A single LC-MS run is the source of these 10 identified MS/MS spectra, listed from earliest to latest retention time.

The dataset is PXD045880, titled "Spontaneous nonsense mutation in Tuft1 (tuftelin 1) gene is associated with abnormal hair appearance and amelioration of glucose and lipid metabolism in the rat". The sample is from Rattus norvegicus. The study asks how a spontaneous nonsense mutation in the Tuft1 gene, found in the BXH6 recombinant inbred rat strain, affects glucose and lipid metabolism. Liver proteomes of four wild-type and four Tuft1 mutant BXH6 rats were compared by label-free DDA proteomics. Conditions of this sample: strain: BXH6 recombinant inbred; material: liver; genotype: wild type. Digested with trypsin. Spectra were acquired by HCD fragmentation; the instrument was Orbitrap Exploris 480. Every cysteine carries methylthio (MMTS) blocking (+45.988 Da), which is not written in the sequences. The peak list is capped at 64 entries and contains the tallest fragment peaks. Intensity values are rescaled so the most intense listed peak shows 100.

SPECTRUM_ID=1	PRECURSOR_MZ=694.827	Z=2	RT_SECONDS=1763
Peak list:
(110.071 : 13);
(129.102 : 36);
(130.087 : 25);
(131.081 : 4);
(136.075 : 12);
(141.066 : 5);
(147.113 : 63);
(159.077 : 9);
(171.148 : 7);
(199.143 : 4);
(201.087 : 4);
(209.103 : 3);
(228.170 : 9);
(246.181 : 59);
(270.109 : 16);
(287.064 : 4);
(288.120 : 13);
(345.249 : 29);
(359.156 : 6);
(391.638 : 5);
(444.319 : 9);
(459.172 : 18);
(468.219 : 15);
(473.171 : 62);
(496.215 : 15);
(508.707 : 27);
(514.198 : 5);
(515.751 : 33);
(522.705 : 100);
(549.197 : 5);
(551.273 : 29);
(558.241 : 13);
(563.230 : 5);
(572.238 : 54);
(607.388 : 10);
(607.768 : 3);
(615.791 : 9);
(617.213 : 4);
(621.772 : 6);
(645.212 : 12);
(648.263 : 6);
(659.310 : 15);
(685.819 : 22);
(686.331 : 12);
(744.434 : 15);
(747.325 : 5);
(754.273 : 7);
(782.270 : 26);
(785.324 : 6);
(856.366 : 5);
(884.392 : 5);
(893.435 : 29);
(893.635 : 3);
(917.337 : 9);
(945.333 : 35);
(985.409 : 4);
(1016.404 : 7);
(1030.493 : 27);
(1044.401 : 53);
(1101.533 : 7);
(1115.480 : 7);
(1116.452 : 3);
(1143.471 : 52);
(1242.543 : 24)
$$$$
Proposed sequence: ASEAHCHYVVVK, 0.99
PTMs: only the fixed ones | Theoretical neutral mass: 1387.6377 Da | Bond coverage: 11 of 11 | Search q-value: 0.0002 | Order not shown by the fragments: none
Ion assignments:
m/z 147.113: y1 +K
m/z 246.181: y2 +V
m/z 345.249: y3 +V
m/z 444.319: y4 +V
m/z 744.434: y6 +HY
m/z 893.435: y7 +C
m/z 1030.493: y8 +H
m/z 515.751: y8²⁺
m/z 1101.533: y9 +A
m/z 551.273: y9²⁺
m/z 615.791: y10²⁺ +E
m/z 659.310: y11²⁺ +S
m/z 159.077: b2 +AS
m/z 288.120: b3 +E
m/z 359.156: b4 +A
m/z 496.215: b5 +H
m/z 645.212: b6 +C
m/z 782.270: b7 +H
m/z 391.638: b7²⁺
m/z 945.333: b8 +Y
m/z 473.171: b8²⁺
m/z 1044.401: b9 +V
m/z 522.705: b9²⁺
m/z 1143.471: b10 +V
m/z 572.238: b10²⁺
m/z 1242.543: b11 +V
m/z 621.772: b11²⁺
m/z 129.102: y1-H2O
m/z 130.087: y1-NH3
m/z 228.170: y2-H2O
m/z 141.066: b2-H2O
m/z 270.109: b3-H2O
m/z 563.230: b10-H2O²⁺
m/z 131.081: a2
m/z 468.219: a5
m/z 617.213: a6
m/z 754.273: a7
m/z 917.337: a8
m/z 1016.404: a9
m/z 1115.480: a10
m/z 685.819: precursor-H2O²⁺
m/z 171.148: internal-VV-CO
m/z 199.143: internal-VV
m/z 201.087: internal-EA
m/z 209.103: internal-AH
m/z 287.064: internal-HC
m/z 549.197: internal-CHYV
m/z 110.071: imm. H
m/z 136.075: imm. Y

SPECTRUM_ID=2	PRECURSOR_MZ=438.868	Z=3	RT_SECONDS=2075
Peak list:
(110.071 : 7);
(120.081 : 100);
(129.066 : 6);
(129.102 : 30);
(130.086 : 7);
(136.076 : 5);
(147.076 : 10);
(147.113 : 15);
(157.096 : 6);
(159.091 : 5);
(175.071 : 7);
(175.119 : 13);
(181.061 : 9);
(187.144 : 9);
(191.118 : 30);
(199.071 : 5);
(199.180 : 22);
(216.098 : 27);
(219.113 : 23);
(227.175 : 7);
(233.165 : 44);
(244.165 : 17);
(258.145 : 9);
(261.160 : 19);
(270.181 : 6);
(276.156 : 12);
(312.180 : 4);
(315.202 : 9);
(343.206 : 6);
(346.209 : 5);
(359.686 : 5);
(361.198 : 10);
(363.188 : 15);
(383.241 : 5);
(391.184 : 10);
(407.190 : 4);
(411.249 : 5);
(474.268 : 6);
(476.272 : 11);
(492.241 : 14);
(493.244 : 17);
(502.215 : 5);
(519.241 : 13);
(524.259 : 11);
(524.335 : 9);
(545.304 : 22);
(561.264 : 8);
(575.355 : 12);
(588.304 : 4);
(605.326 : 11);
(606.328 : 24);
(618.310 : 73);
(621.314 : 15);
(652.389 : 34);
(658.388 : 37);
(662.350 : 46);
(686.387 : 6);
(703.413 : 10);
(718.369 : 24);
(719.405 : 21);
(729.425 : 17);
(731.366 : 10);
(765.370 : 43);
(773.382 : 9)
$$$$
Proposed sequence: NTEHDPPYWR, 0.90
PTMs: none | Theoretical neutral mass: 1313.5789 Da | Bond coverage: 6 of 9 | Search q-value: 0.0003 | Order not shown by the fragments: N1-T2, E3-D5
Ion assignments:
m/z 175.119: y1 +R
m/z 361.198: y2 +W
m/z 524.259: y3 +Y
m/z 621.314: y4 +P
m/z 718.369: y5 +P
m/z 359.686: y5²⁺
m/z 216.098: b2 +NT
m/z 199.071: b2-NH3
m/z 110.071: imm. H
m/z 136.076: imm. Y
m/z 159.091: imm. W

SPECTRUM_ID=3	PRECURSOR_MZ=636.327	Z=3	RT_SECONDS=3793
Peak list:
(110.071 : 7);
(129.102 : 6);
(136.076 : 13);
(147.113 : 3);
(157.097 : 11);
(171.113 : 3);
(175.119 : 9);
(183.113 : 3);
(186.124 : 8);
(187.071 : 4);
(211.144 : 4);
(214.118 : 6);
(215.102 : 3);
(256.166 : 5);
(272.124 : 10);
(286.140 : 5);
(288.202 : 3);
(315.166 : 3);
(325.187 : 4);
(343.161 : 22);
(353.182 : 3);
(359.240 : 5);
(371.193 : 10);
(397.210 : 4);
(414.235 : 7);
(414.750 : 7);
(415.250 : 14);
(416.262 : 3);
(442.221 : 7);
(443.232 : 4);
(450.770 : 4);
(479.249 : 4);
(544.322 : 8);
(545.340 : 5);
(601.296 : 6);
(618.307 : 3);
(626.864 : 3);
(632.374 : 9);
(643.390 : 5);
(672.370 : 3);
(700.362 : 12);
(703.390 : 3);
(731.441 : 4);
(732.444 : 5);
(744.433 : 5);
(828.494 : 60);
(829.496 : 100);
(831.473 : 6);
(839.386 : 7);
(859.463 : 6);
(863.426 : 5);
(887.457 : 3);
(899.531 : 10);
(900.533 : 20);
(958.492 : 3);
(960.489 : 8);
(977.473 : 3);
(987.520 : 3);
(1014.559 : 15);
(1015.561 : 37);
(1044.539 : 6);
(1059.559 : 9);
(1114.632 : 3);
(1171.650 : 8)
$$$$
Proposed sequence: VRPCVVYGGADTVQQIR, 0.90
PTMs: only the fixed ones | Theoretical neutral mass: 1905.9553 Da | Bond coverage: 12 of 16 | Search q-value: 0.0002 | Order not shown by the fragments: V1-V5
Ion assignments:
m/z 175.119: y1 +R
m/z 288.202: y2 +I
m/z 416.262: y3 +Q
m/z 544.322: y4 +Q
m/z 643.390: y5 +V
m/z 744.433: y6 +T
m/z 859.463: y7 +D
m/z 987.520: y9 +GA
m/z 1044.539: y10 +G
m/z 601.296: b5
m/z 700.362: b6 +V
m/z 863.426: b7 +Y
m/z 977.473: b9 +GG
m/z 672.370: a6
m/z 136.076: imm. Y
Likely co-fragmented peptide: VGVDAPVSSVALR [z=2] - b2 157.097, b3 256.166, y3 359.240, b4 371.193, y5 545.340, y6 632.374, y7 731.441, y8 828.494, y9 899.531, y10 1014.559

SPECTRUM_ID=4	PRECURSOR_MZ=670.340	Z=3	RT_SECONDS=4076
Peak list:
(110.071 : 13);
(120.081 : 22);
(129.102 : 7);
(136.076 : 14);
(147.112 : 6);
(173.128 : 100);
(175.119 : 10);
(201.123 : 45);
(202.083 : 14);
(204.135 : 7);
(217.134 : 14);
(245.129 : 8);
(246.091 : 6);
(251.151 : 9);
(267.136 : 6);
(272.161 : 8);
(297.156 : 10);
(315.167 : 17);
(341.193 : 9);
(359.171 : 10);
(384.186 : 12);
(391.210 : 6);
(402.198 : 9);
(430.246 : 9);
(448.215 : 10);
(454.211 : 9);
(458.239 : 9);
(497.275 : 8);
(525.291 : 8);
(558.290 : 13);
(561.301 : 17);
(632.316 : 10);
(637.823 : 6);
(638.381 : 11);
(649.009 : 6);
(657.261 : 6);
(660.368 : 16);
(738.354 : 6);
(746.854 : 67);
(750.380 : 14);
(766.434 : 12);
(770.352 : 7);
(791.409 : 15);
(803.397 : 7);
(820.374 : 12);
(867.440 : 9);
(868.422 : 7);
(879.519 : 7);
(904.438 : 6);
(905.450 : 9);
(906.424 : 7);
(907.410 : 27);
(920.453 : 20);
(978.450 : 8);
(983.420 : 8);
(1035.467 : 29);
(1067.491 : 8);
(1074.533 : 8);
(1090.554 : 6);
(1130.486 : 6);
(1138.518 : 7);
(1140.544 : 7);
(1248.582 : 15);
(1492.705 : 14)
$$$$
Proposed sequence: M[+15.9949]GLEHIDNGFLQLNHVR, 0.90
PTMs: oxidation on M1 | Theoretical neutral mass: 2007.9949 Da | Bond coverage: 7 of 16 | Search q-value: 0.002 | Order not shown by the fragments: M1-G9, N14-H15
Ion assignments:
m/z 175.119: y1 +R
m/z 525.291: y4 +NHV
m/z 638.381: y5 +L
m/z 766.434: y6 +Q
m/z 879.519: y7 +L
m/z 983.420: b9
m/z 1130.486: b10 +F
m/z 868.422: b15²⁺
m/z 649.009: precursor-CH4SO³⁺
m/z 110.071: imm. H
m/z 120.081: imm. F

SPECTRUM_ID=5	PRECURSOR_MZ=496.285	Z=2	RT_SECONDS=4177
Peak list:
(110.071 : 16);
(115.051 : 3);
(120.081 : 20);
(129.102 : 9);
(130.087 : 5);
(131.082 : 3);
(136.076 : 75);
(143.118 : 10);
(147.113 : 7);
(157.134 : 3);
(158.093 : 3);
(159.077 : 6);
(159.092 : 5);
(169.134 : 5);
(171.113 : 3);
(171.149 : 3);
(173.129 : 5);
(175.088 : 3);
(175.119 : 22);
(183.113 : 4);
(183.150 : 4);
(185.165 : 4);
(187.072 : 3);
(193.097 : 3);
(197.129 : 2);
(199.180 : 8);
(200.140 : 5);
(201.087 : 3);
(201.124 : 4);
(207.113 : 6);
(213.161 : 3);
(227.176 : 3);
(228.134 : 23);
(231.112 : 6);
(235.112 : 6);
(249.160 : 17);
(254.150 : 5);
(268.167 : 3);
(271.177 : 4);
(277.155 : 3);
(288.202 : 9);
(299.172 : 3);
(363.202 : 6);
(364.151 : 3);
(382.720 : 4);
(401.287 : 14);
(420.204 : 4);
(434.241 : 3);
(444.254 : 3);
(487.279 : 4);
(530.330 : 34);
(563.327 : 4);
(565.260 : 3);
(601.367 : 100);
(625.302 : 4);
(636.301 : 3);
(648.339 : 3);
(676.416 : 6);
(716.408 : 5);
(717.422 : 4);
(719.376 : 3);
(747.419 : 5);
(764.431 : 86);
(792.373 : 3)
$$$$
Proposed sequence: GGLYAELIR, 0.99
PTMs: none | Theoretical neutral mass: 990.5498 Da | Bond coverage: 7 of 8 | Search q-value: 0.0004 | Order not shown by the fragments: none
Ion assignments:
m/z 175.119: y1 +R
m/z 288.202: y2 +I
m/z 401.287: y3 +L
m/z 530.330: y4 +E
m/z 601.367: y5 +A
m/z 764.431: y6 +Y
m/z 382.720: y6²⁺
m/z 115.051: b2 +GG
m/z 228.134: b3 +L
m/z 158.093: y1-NH3
m/z 271.177: y2-NH3
m/z 200.140: a3
m/z 487.279: precursor-H2O²⁺
m/z 143.118: internal-GL-CO
m/z 171.113: internal-GL
m/z 199.180: internal-LI-CO
m/z 201.087: internal-AE
m/z 227.176: internal-LI
m/z 249.160: internal-LY-CO
m/z 277.155: internal-LY
m/z 364.151: internal-YAE
m/z 136.076: imm. Y

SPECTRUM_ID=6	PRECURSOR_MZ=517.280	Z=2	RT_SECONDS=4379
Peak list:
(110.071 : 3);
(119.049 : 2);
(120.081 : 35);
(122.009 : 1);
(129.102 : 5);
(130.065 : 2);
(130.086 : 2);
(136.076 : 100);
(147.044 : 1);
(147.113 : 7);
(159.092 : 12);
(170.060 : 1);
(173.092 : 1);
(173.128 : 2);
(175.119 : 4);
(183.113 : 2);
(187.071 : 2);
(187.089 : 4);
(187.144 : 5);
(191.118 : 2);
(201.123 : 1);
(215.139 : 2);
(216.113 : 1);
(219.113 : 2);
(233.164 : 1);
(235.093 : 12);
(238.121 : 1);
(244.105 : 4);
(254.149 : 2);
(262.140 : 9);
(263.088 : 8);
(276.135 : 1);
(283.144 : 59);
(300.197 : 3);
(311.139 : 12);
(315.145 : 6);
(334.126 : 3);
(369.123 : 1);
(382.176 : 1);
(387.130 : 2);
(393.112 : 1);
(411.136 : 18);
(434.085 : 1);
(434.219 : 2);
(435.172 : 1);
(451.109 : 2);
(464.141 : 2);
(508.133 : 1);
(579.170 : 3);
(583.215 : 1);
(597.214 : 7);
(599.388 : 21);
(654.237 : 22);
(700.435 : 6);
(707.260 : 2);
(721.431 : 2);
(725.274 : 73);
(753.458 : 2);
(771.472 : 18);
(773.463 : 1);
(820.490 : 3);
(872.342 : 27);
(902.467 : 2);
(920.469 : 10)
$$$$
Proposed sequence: LCATPTLLR, 0.99
PTMs: only the fixed ones | Theoretical neutral mass: 1032.5460 Da | Bond coverage: 5 of 8 | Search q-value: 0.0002 | Order not shown by the fragments: P5-L8
Ion assignments:
m/z 175.119: y1 +R
m/z 599.388: y5
m/z 300.197: y5²⁺
m/z 700.435: y6 +T
m/z 771.472: y7 +A
m/z 920.469: y8 +C
m/z 263.088: b2 +LC
m/z 334.126: b3 +A
m/z 435.172: b4 +T
m/z 753.458: y7-H2O
m/z 902.467: y8-H2O
m/z 235.093: a2
Likely co-fragmented peptide: YFAGWCDK [z=2] - y1 147.113, y2 262.140, b2 311.139, b3 382.176, y3 411.136, y4 597.214, y5 654.237, y6 725.274, y7 872.342

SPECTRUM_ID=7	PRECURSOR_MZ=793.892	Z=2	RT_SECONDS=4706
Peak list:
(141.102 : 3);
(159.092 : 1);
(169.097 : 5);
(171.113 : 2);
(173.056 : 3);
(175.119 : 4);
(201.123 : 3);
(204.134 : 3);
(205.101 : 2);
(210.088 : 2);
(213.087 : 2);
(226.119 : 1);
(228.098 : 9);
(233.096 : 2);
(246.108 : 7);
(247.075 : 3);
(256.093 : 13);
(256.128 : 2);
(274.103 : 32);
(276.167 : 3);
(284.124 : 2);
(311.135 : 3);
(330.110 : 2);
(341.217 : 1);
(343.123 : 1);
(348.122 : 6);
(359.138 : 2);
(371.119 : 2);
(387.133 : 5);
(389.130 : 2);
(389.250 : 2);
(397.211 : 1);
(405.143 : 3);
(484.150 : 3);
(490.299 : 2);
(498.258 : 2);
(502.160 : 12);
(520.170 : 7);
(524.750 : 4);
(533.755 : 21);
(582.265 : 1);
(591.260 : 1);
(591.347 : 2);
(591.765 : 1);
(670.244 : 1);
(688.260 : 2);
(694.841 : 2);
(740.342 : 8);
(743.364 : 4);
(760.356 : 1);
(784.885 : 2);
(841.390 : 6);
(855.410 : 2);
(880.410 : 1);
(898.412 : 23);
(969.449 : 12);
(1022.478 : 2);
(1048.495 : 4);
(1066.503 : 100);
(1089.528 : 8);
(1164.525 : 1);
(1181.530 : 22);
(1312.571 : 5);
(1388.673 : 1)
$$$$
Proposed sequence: TPGLEPHGFNFWGK, 0.90
PTMs: none | Theoretical neutral mass: 1585.7678 Da | Bond coverage: 6 of 13 | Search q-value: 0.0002 | Order not shown by the fragments: L4-E5, P6-H7, G8-W12, G13-K14
Ion assignments:
m/z 204.134: y2 +GK
m/z 855.410: y7
m/z 1089.528: y9 +PH
m/z 1388.673: y12 +GLE
m/z 694.841: y12²⁺
m/z 743.364: y13²⁺ +P
m/z 256.128: b3 +TPG
m/z 498.258: b5 +LE
m/z 171.113: a2
m/z 784.885: precursor-H2O²⁺
m/z 159.092: imm. W
Likely co-fragmented peptide: DGTMDPAGTCTTLTR [z=2] - b2 173.056, y1 175.119, b3 274.103, y2 276.167, y3 389.250, b4 405.143, y4 490.299, b5 520.170, y5 591.347, b7 688.260, y6 740.342, y7 841.390, y8 898.412, y9 969.449, y10 1066.503, y11 1181.530, y12 1312.571

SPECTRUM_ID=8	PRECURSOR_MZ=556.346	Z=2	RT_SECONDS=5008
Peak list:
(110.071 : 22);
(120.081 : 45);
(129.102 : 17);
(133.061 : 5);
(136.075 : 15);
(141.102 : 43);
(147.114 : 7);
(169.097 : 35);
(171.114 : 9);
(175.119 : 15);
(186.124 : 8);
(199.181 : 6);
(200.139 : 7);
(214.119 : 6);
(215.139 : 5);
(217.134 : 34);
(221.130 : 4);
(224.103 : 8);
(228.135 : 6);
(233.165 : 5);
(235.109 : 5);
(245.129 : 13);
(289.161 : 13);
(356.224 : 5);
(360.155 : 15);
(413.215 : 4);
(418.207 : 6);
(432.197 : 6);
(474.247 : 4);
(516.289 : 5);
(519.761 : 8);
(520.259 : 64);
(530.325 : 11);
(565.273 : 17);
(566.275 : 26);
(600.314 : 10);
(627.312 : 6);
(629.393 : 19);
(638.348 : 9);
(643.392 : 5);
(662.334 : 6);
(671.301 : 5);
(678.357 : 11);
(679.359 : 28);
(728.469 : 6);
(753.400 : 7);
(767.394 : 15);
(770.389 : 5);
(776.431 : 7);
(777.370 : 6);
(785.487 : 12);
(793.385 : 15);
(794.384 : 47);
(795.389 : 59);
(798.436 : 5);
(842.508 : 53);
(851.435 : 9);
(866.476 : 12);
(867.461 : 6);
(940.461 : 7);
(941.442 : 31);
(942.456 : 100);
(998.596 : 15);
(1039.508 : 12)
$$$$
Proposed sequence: LGVGGVVLLER, 0.90
PTMs: none | Theoretical neutral mass: 1110.6761 Da | Bond coverage: 8 of 10 | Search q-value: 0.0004 | Order not shown by the fragments: L8-E10
Ion assignments:
m/z 175.119: y1 +R
m/z 530.325: y4 +LLE
m/z 629.393: y5 +V
m/z 728.469: y6 +V
m/z 785.487: y7 +G
m/z 842.508: y8 +G
m/z 998.596: y10 +GV
m/z 171.114: b2 +LG
m/z 356.224: y6-NH3²⁺
Likely co-fragmented peptide: APFDLFENR [z=2] - b2 169.097, y2 289.161, y3 418.207, y4 565.273, y5 678.357, y6 793.385

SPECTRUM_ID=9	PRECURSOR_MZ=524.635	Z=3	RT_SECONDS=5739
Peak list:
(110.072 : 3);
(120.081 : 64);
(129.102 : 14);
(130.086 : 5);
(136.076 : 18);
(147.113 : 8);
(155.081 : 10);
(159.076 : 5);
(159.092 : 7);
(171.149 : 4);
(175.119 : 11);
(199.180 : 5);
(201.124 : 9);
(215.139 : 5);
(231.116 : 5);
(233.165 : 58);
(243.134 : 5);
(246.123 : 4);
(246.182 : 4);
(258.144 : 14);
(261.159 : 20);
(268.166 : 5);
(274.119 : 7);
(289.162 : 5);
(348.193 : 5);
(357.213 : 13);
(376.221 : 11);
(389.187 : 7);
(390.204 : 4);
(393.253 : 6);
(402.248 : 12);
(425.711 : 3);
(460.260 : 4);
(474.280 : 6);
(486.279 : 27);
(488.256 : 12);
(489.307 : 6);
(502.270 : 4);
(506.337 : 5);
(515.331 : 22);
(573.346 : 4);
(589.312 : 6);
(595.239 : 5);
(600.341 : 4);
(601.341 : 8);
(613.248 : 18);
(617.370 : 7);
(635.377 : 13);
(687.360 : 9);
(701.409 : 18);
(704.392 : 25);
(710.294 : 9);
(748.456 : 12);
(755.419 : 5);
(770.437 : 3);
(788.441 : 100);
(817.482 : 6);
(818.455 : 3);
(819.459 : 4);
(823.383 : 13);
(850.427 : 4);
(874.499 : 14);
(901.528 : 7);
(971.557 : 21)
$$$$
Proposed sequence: TGVVMIPGISQLTQK, 0.99
PTMs: none | Theoretical neutral mass: 1570.8753 Da | Bond coverage: 12 of 14 | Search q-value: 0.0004 | Order not shown by the fragments: T1-G2, T13-Q14
Ion assignments:
m/z 147.113: y1 +K
m/z 376.221: y3 +TQ
m/z 489.307: y4 +L
m/z 617.370: y5 +Q
m/z 704.392: y6 +S
m/z 817.482: y7 +I
m/z 874.499: y8 +G
m/z 971.557: y9 +P
m/z 486.279: y9²⁺
m/z 159.076: b2 +TG
m/z 258.144: b3 +V
m/z 357.213: b4 +V
m/z 488.256: b5 +M
m/z 601.341: b6 +I
m/z 755.419: b8 +PG
m/z 129.102: y1-H2O
m/z 130.086: y1-NH3
m/z 600.341: y5-NH3
m/z 687.360: y6-NH3
m/z 460.260: a5
m/z 573.346: a6
m/z 268.166: internal-IPG
Likely co-fragmented peptide: FLSWILNR [z=2] - y1 175.119, b2 261.159, y2 289.162, b3 348.193, y3 402.248, y4 515.331, y5 701.409, y6 788.441, y7 901.528

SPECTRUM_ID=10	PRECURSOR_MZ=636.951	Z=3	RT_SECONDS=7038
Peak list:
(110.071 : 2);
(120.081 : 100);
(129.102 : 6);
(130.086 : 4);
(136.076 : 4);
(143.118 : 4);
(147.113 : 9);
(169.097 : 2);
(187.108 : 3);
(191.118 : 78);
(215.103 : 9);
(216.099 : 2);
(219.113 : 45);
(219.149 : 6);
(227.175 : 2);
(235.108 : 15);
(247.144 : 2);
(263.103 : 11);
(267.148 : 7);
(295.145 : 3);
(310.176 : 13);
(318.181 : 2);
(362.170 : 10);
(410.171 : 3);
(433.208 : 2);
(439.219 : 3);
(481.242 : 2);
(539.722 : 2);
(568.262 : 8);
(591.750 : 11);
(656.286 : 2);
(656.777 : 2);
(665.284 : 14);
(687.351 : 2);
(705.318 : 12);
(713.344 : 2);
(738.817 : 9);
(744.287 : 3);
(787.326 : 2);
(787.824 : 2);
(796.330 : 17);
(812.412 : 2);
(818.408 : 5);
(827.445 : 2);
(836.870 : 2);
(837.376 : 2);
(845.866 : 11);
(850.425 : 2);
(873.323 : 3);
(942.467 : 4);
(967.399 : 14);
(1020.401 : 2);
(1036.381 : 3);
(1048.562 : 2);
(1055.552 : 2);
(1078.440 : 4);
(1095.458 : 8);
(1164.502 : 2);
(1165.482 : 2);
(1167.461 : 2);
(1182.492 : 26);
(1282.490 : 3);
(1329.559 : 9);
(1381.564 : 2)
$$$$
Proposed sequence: AFVDFFSQCLHEEYK, 0.99
PTMs: only the fixed ones | Theoretical neutral mass: 1907.8222 Da | Bond coverage: 13 of 14 | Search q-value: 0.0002 | Order not shown by the fragments: A1-F2
Ion assignments:
m/z 147.113: y1 +K
m/z 310.176: y2 +Y
m/z 439.219: y3 +E
m/z 568.262: y4 +E
m/z 705.318: y5 +H
m/z 818.408: y6 +L
m/z 967.399: y7 +C
m/z 1095.458: y8 +Q
m/z 1182.492: y9 +S
m/z 591.750: y9²⁺
m/z 1329.559: y10 +F
m/z 665.284: y10²⁺
m/z 738.817: y11²⁺ +F
m/z 796.330: y12²⁺ +D
m/z 845.866: y13²⁺ +V
m/z 219.113: b2 +AF
m/z 318.181: b3 +V
m/z 433.208: b4 +D
m/z 129.102: y1-H2O
m/z 130.086: y1-NH3
m/z 1078.440: y8-NH3
m/z 539.722: y8-NH3²⁺
m/z 787.326: y12-H2O²⁺
m/z 787.824: y12-NH3²⁺
m/z 191.118: a2
m/z 187.108: internal-VD-CO
m/z 215.103: internal-VD
m/z 216.099: internal-SQ
m/z 219.149: internal-FV-CO
m/z 235.108: internal-FS
m/z 247.144: internal-FV
m/z 263.103: internal-DF
m/z 267.148: internal-FF-CO
m/z 295.145: internal-FF
m/z 362.170: internal-FVD
m/z 410.171: internal-DFF
m/z 110.071: imm. H
m/z 120.081: imm. F
m/z 136.076: imm. Y